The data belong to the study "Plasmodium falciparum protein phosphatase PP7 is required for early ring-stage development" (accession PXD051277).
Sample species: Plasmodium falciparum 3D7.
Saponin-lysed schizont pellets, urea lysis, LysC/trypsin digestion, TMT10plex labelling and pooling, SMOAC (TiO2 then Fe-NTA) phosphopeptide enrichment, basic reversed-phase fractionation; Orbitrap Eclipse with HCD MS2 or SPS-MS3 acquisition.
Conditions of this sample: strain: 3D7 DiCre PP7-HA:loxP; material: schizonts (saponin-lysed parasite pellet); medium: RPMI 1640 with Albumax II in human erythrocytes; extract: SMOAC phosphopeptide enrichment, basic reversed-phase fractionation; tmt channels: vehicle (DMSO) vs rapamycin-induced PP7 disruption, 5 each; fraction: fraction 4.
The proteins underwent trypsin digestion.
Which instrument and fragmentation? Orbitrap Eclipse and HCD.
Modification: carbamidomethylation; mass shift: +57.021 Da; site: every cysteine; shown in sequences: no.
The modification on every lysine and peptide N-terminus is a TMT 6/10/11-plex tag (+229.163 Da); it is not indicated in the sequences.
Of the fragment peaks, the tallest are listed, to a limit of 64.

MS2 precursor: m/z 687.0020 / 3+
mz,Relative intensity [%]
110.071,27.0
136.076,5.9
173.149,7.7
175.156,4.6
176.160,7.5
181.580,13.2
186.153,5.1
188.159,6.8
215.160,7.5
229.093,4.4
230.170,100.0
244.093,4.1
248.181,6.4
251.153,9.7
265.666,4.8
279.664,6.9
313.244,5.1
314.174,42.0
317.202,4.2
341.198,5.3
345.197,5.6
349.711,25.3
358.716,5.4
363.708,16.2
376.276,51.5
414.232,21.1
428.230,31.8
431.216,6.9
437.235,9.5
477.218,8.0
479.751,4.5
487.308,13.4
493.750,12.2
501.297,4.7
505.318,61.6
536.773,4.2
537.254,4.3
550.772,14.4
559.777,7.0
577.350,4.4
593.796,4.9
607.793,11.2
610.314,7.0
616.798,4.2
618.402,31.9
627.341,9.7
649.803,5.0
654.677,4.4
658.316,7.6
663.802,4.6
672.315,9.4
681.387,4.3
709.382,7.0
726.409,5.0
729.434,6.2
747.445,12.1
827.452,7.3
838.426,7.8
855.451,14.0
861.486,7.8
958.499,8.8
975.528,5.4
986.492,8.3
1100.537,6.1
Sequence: RDGS(ph)VEMNNEIEK (99%)
Formula: C76[13C]8H142N21[15N]2O32PS | Calculated mass: 2057.9859 Da | Mass error: -0.8 ppm | Matched intensity: 66% | Protein match: Uncharacterized protein (PF3D7_0504800, C0H4C4) | Taxon: Plasmodium falciparum | Precursor neutral mass: 2057.984 Da
Identified fragments: 230.17 -> intact tag, 505.32 -> y2, 376.28 -> y1, 314.17 -> b4-H3PO4^2, 618.40 -> y3, 428.23 -> b6-H3PO4^2, 363.71 -> b5-H3PO4^2, 550.77 -> b8-H3PO4^2, 855.45 -> b6-H3PO4, 487.31 -> y2-H2O, 493.75 -> b7-H3PO4^2, 747.45 -> y4, 607.79 -> b9-H3PO4^2, 627.34 -> b4-H3PO4, 251.15 -> b2^2, 672.32 -> b10-H3PO4^2, 958.50 -> y6-NH3, 986.49 -> b7-H3PO4, 477.22 -> b6^2, 861.49 -> y5, 279.66 -> b3^2, 729.43 -> y4-H2O, 1100.54 -> b8-H3PO4, 975.53 -> y6, 726.41 -> b5-H3PO4, 501.30 -> b2, 479.75 -> y6-NH3^2, 229.09 -> internal-NN, 244.09 -> internal-NE